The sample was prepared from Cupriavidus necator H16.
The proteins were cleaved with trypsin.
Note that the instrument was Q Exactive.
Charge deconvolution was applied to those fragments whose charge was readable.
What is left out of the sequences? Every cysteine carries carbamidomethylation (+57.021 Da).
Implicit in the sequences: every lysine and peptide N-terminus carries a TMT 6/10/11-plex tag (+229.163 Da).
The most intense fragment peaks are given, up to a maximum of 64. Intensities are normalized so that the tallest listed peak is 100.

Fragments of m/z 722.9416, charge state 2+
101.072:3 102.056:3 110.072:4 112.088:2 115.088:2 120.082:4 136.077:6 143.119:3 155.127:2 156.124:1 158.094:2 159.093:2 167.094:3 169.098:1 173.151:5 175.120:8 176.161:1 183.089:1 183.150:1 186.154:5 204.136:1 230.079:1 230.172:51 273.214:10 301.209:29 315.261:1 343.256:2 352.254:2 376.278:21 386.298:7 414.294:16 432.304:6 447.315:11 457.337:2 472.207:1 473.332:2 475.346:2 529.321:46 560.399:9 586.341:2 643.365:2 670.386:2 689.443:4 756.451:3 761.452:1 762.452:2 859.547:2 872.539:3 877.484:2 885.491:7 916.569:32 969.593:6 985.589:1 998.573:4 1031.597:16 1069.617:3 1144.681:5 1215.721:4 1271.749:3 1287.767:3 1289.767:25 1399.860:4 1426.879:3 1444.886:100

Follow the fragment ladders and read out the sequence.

The precursor ion (m/z 722.9416, charge 2+) has a neutral mass of 1443.869 Da.

With water plus a proton (19.018) as the starting point, the y ladder from the C-terminus reads:
y1 376.278: +357.260 = K(+229.16)
y2 447.315: +71.037 = A
y3 560.399: +113.084 = L/I
y4 689.443: +129.044 = E
y6 859.547: +170.104 = maybe A + V, or G + L/I; order not shown
y7 916.569: +57.022 = G
y8 1031.597: +115.028 = perhaps D
y9 1144.681: +113.084 = L/I
MH+ - last y ion: 300.19 = A with the terminal +229.16

Stepping through the b ions from the N-terminus, beginning from a proton (1.007):
b1 301.209: +300.202 = A with the terminal +229.16
b2 414.294: +113.085 = L/I
b3 529.321: +115.027 = perhaps D
b4 586.341: +57.020 = G
b5 643.365: +57.024 = G
b6 756.451: +113.086 = L/I
b7 885.491: +129.040 = E
b8 998.573: +113.082 = L/I
b9 1069.617: +71.044 = A
Spacing between the final b ion and MH+ minus water: 357.25 = K(+229.16)

Together the steps give AL<115.027>GGLELAK, with each open stretch written as its mass. L is written for L/I.

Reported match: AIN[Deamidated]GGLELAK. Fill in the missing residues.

115.027: N[Deamidated], 115.027 by calculation
Calculated mass 1443.870 Da; observed 1443.869 Da.

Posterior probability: 99%
Explained peaks: precursor 1444.886, tag ion 230.172, b3 529.321, y7 916.569, b1 301.209, y1 376.278, b2 414.294, y8 1031.597, y2 447.315, a1 273.214, y3 560.399, b7 885.491, a2 386.298, y9 1144.681, y4 689.443, b8 998.573, b9 1069.617, b6 756.451, Imm-E 102.056, b4 586.341, y6 859.547, b5 643.365, internal N[Deamidated]GG 230.079